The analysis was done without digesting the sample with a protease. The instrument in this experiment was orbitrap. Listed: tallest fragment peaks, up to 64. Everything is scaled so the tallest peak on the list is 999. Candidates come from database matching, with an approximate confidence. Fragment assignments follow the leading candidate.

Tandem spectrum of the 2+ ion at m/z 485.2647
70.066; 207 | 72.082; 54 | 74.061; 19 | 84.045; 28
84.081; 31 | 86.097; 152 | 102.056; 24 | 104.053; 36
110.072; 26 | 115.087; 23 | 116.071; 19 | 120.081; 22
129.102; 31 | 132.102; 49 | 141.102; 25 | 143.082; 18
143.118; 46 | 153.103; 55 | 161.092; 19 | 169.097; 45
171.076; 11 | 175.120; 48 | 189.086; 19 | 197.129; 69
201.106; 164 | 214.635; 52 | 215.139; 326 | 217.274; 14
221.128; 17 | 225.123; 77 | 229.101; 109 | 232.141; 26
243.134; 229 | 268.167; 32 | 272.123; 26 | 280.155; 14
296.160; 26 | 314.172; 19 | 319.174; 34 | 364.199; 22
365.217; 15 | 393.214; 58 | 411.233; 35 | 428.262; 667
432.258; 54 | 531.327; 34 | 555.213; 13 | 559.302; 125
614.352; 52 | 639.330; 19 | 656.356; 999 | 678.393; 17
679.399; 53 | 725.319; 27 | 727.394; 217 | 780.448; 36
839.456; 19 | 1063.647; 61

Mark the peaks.
175.120 y1; 232.141 y2; 428.262 y4; 214.635 y4^2+; 559.302 y5; 280.155 y5^2+; 656.356 y6; 727.394 y7; 364.199 y7^2+; 243.134 b2; 314.172 b3; 411.233 y4-17; 225.123 b2-18; 296.160 b3-18; 393.214 b4-18; 102.056 a1; 215.139 a2; 141.102 int(AP-28); 169.097 int(AP); 197.129 int(PV); 201.106 int(PM-28); 229.101 int(PM); 70.066 imm P; 72.082 imm V; 84.045 imm E-18; 86.097 imm L/I; 104.053 imm M

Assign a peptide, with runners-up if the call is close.
- ELAPMPVGR - 0.99

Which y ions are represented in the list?
y1, y2, y4, y5, y6 and y7.

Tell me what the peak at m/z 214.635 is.
For m/z 214.635, the assignment is y4^2+: the last 4 residues (PVGR), charge 2+.

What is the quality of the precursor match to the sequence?
Taking 485.2629 as the calculated m/z, the error equals +3.6 ppm.

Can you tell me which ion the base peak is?
Identity of m/z 656.356: y6 - the last 6 residues (PMPVGR), charge 1+.